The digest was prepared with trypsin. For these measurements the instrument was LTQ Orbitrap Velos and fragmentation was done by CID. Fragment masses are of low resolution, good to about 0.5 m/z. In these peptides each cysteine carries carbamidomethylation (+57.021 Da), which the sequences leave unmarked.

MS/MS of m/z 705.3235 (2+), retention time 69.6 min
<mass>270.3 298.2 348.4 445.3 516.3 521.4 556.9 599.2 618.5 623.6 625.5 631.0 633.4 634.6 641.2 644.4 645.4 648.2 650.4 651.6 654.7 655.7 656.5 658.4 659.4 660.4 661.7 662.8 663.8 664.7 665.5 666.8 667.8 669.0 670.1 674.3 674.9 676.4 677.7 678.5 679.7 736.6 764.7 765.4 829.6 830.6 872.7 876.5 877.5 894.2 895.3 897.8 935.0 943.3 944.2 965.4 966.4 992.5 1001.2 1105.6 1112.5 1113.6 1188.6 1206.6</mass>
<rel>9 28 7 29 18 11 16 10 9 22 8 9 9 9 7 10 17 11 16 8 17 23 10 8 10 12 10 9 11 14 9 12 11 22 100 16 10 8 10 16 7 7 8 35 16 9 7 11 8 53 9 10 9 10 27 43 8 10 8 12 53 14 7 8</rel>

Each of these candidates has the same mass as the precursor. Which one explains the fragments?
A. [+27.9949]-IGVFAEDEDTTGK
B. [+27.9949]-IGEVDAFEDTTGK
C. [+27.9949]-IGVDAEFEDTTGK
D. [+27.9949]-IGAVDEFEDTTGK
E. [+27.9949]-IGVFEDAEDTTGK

A; [+27.9949]-IGVFAEDEDTTGK.

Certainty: 0.85
Identified fragments:
m/z 521.4: y5+
m/z 650.4: y6+
m/z 765.4: y7+
m/z 894.2: y8+
m/z 965.4: y9+
m/z 1112.5: y10+
m/z 556.9: y10++
m/z 298.2: b3+
m/z 445.3: b4+
m/z 516.3: b5+
m/z 645.4: b6+
m/z 1105.6: b10+
m/z 1206.6: b11+
m/z 876.5: y8-H2O+
m/z 1188.6: b11-H2O+
m/z 877.5: y8-H2O+ isotope
m/z 895.3: y8+ isotope
m/z 966.4: y9+ isotope
m/z 1113.6: y10+ isotope